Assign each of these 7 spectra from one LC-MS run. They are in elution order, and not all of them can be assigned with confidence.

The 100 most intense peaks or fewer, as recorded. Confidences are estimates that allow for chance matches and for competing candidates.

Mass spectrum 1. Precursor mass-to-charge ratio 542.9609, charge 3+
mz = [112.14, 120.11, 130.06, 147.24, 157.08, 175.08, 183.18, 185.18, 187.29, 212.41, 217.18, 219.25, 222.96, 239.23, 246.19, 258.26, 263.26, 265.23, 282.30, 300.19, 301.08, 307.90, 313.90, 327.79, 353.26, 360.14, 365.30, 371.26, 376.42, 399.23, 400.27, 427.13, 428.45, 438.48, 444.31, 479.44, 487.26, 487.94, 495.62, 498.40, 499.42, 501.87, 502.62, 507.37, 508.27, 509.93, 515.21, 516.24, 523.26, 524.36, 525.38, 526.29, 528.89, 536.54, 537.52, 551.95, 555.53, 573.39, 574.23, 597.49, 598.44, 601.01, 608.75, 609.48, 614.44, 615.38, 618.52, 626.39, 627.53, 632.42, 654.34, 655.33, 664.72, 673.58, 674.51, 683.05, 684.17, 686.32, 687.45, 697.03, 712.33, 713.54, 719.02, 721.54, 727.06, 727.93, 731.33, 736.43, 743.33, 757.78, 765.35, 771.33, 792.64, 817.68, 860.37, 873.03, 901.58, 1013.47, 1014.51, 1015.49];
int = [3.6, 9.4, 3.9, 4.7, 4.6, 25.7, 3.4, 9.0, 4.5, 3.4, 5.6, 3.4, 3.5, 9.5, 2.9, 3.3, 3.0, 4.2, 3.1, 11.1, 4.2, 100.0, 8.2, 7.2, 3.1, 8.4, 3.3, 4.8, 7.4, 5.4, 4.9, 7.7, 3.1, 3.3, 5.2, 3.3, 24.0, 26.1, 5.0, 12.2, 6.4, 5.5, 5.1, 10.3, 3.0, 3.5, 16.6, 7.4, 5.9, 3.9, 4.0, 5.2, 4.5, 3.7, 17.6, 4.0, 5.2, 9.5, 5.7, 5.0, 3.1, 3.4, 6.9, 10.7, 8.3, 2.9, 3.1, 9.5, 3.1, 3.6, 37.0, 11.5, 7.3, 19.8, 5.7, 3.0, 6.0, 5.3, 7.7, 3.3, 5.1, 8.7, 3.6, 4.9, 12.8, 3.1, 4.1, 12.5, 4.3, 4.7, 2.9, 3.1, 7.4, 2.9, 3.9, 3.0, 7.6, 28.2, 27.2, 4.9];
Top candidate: [Delta:H(2)C(2)]-VRENEPFDVALRR
P(correct): 0.75
Other contenders: anything else 0.25
Explained peaks:
  120.11 imm. F
  175.08 y1
  307.90 y5++
  444.31 y3
  487.26 y8++
  498.40 b8-H2O++ or y4-NH3
  507.37 b8++
  515.21 y4
  516.24 y4 M+1
  614.44 y5
  615.38 y5 M+1
  654.34 b5
  655.33 b5 M+1
  673.58 y11++
  727.06 b12++
  1013.47 b8

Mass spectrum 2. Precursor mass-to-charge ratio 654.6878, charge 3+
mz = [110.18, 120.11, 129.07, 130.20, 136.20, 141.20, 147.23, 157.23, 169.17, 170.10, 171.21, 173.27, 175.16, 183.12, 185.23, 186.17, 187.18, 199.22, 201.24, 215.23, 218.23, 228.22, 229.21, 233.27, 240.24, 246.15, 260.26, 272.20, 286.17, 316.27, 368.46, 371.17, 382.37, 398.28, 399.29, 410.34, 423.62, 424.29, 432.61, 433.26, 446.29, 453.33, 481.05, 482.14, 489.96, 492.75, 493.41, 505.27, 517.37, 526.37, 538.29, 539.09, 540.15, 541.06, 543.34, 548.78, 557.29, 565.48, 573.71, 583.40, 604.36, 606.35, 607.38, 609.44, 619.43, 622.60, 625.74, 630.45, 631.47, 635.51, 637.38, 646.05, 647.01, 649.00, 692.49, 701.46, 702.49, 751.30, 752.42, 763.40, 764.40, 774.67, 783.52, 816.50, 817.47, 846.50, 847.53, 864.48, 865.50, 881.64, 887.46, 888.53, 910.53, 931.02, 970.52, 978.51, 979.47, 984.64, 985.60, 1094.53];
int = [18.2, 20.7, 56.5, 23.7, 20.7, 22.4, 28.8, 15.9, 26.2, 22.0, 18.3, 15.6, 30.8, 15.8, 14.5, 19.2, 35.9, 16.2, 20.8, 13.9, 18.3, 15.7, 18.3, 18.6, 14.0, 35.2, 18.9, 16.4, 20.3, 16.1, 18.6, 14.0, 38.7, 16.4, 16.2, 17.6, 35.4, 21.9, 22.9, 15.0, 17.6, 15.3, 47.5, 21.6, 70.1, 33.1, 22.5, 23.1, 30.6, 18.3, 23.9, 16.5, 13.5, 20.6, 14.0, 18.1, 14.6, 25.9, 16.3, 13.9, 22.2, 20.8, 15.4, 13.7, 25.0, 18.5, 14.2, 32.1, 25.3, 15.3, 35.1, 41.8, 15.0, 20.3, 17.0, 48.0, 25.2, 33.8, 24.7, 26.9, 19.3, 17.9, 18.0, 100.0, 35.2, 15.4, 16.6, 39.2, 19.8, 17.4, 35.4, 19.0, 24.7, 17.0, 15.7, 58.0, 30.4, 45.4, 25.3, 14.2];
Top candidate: HRDLLGATNPAN[Deamidated]ALAGTLR
P(correct): 0.90
Other contenders: n/a
Explained peaks:
  175.16 y1
  382.37 b7++
  446.29 y4
  489.96 b9++
  492.75 y10++
  505.27 b4-NH3
  517.37 y5
  538.29 b10++
  630.45 y6
  649.00 precursor-H2O+++
  692.49 b6
  701.46 y7
  702.49 y7 M+1
  763.40 b7
  816.50 y8
  817.47 y8 M+1
  846.50 b8-H2O
  864.48 b8
  865.50 b8 M+1
  887.46 y9
  888.53 y9 M+1
  978.51 b9
  979.47 b9 M+1
  984.64 y10
  985.60 y10 M+1

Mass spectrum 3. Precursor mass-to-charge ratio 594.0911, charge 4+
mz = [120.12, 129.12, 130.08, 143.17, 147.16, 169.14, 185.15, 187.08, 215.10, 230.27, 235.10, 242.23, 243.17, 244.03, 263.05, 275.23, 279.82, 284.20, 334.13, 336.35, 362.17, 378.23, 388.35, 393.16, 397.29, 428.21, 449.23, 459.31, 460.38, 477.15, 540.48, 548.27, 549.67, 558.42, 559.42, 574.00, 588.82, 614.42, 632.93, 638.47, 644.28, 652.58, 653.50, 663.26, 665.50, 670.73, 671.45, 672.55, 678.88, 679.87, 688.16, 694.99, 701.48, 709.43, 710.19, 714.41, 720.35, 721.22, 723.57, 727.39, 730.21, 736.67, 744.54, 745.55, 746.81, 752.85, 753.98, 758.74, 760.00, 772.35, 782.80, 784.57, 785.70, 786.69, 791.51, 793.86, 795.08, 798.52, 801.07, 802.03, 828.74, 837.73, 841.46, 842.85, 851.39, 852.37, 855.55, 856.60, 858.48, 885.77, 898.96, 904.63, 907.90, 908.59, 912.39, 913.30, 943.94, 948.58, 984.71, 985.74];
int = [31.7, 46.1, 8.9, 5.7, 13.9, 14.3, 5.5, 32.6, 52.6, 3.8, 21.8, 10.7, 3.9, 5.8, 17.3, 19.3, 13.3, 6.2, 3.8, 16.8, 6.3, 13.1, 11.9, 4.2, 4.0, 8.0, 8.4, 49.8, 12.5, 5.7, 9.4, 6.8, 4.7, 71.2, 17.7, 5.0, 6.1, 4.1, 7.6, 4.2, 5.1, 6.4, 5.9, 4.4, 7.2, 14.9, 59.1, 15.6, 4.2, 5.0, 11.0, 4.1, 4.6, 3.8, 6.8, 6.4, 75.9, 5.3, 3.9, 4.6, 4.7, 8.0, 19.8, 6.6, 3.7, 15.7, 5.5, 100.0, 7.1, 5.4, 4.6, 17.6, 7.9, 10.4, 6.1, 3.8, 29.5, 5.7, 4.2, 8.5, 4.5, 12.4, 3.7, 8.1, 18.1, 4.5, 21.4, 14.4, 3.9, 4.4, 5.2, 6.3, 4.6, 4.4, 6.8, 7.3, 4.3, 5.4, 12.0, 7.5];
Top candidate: WGVGKPLYQDLISRTKAALQK selected as M+1
P(correct): 0.80
Other contenders: anything else 0.20
Explained peaks:
  129.12 y1-H2O
  147.16 y1
  244.03 b2
  275.23 y2
  388.35 y3
  459.31 y4
  460.38 y4 M+1
  558.42 y10++
  720.35 b13-H2O++ or b7-H2O
  736.67 y13++

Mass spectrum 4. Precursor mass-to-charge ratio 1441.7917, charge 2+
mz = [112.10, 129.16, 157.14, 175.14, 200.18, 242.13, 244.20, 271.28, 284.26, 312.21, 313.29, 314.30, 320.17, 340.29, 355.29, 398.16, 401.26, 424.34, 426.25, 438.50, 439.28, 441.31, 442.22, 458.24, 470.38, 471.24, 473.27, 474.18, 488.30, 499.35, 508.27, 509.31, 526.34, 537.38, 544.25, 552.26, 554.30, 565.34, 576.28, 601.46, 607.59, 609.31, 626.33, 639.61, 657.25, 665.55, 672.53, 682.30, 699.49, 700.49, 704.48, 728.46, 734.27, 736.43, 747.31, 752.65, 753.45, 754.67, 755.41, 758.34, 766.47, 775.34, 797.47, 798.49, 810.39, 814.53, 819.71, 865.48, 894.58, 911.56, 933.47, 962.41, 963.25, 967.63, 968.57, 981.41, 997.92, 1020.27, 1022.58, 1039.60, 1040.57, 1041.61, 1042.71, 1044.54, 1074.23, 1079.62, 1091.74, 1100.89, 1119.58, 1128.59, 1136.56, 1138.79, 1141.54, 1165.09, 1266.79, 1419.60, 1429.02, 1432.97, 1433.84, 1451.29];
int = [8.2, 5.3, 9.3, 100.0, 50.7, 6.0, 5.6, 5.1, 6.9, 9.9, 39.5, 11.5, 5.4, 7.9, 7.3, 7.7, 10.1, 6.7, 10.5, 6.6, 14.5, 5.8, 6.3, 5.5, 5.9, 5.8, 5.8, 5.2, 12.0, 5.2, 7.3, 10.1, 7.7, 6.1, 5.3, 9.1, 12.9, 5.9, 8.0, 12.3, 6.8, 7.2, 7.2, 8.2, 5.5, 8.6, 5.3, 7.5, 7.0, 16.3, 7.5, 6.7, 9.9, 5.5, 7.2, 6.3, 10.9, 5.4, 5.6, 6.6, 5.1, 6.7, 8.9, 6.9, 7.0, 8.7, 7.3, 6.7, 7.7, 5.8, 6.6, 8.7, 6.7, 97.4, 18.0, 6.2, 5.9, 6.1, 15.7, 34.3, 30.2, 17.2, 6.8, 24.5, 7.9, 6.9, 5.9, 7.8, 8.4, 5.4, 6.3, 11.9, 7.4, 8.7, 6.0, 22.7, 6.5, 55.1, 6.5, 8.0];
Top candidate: AQILQQAGTSVLSQANQVPQAM[Oxidation]LSLLR selected as M+1
P(correct): 0.70
Other contenders: AQILQQAGTSVLSQAN[Deamidated]QVPQAM[Oxidation]LSLLR 0.10; anything else 0.20
Either deamidation, or the instrument picked a heavier isotope.
Explained peaks for the first candidate:
  157.14 y1-H2O
  175.14 y1
  200.18 b2
  313.29 b3
  401.26 y3
  426.25 b4
  470.38 y4-H2O
  488.30 y4
  526.34 a5
  537.38 b5-NH3
  554.30 b5
  601.46 y5
  682.30 b6
  736.43 b7-NH3
  753.45 b7
  810.39 b8
  894.58 b9-NH3
  911.56 b9
  981.41 b10-NH3
  1044.54 y9
  1079.62 b11-H2O
  1165.09 y22++

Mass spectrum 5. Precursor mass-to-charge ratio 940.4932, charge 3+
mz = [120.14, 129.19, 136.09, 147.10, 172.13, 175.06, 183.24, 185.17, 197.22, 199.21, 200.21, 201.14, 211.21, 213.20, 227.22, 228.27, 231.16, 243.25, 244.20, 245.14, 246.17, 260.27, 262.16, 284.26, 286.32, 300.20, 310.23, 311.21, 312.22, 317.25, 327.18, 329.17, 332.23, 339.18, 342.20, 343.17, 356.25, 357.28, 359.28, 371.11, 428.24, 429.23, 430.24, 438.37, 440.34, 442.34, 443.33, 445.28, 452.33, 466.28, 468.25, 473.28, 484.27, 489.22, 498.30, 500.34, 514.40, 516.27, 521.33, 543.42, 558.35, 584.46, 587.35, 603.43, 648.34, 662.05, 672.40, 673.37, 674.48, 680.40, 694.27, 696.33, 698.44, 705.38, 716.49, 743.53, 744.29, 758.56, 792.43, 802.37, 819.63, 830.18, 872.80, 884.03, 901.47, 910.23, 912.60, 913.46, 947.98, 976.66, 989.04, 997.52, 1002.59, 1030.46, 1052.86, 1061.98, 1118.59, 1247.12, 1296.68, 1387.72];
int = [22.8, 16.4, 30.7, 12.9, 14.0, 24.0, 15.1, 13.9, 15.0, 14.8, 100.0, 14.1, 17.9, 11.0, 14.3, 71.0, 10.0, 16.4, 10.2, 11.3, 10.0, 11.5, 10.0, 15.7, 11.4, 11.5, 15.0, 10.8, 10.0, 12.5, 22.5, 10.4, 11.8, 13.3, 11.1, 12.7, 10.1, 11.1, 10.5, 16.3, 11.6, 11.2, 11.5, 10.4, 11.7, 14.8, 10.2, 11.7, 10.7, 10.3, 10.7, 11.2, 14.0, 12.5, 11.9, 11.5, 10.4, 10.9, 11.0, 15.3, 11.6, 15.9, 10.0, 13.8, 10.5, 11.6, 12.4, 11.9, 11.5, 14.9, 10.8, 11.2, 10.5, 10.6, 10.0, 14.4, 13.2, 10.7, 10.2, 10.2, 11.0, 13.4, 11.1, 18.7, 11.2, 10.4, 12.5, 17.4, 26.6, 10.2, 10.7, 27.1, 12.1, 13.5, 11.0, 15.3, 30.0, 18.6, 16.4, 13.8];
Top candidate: NIVGSLLEVGAHNQPESW[Dioxidation]IAELLAAR
P(correct): 0.85
Other contenders: anything else 0.15
Explained peaks:
  175.06 y1
  200.21 a2
  228.27 b2
  310.23 b3-NH3
  317.25 y3
  327.18 b3
  430.24 y4
  543.42 y5
  584.46 b6
  672.40 y6
  680.40 b7-NH3
  743.53 y7
  758.56 y13++
  830.18 b16++
  884.03 y15++
  947.98 y17++
  997.52 y18++
  1118.59 y20++
  1247.12 y23++
  1296.68 y24++
  1387.72 y12

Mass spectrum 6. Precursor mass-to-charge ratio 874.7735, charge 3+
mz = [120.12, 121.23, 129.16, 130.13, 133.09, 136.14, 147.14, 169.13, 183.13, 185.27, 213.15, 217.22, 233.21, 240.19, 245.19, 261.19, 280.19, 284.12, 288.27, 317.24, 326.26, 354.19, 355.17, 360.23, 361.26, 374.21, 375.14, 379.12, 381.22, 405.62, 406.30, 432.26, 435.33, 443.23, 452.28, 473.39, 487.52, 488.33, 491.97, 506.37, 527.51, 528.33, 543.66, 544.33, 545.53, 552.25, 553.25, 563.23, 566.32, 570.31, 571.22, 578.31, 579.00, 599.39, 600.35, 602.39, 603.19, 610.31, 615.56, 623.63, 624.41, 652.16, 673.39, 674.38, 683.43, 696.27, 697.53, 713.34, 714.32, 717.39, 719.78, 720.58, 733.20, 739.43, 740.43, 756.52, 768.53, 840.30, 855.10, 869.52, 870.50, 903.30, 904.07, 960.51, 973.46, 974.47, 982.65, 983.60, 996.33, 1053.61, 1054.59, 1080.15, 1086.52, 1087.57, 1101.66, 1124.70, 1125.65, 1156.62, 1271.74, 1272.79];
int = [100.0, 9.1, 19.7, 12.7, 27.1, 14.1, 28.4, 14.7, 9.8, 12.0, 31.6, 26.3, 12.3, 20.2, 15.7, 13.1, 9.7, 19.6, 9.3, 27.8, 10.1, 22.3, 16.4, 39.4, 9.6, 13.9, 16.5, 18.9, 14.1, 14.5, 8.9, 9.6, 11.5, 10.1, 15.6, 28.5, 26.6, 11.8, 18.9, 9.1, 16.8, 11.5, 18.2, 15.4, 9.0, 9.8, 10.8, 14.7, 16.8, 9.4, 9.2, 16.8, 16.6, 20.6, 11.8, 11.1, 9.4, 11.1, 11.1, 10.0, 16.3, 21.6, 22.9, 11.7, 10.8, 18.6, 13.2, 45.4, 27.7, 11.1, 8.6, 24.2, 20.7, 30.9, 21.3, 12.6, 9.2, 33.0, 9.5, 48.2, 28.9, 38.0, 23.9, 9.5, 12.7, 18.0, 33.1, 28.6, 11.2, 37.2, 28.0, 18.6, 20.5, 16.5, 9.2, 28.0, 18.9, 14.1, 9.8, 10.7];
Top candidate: not identified

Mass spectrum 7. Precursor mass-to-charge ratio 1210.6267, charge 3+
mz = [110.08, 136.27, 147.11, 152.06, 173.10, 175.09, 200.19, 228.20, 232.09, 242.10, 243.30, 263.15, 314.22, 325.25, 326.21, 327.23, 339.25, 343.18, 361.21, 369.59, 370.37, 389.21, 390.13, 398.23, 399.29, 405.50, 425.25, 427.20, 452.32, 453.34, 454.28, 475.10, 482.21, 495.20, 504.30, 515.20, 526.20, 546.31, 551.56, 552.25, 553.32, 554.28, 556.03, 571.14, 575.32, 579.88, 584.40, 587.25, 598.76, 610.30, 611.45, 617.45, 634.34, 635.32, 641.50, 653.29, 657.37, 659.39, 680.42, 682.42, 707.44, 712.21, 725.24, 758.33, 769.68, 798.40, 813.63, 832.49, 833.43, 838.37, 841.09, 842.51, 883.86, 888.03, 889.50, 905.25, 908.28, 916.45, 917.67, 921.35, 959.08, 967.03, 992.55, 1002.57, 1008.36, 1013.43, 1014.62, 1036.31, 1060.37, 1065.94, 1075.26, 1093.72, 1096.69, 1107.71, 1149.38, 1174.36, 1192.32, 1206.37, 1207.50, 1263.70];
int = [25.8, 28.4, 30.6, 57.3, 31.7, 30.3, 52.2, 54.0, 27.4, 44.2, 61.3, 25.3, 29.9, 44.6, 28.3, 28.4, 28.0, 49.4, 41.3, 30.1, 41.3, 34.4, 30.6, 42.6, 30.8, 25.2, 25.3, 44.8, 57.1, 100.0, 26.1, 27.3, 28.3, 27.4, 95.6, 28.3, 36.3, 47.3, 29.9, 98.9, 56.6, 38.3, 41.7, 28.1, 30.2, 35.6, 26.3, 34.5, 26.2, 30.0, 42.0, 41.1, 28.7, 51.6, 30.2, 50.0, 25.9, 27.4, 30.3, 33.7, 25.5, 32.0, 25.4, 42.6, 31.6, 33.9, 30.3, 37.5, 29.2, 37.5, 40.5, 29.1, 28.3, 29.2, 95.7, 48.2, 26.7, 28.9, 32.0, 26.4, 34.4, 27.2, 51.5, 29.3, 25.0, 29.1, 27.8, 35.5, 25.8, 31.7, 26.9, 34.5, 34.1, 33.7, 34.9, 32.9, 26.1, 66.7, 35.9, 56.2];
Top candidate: none found

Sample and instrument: The sample: organism: Salmonella enterica serovar Typhimurium; material: cells; medium: M9CA medium with glucose. The digest was prepared with trypsin. The instrument was Orbitrap Fusion Lumos. MS2 resolution: low (0.5 m/z tolerance).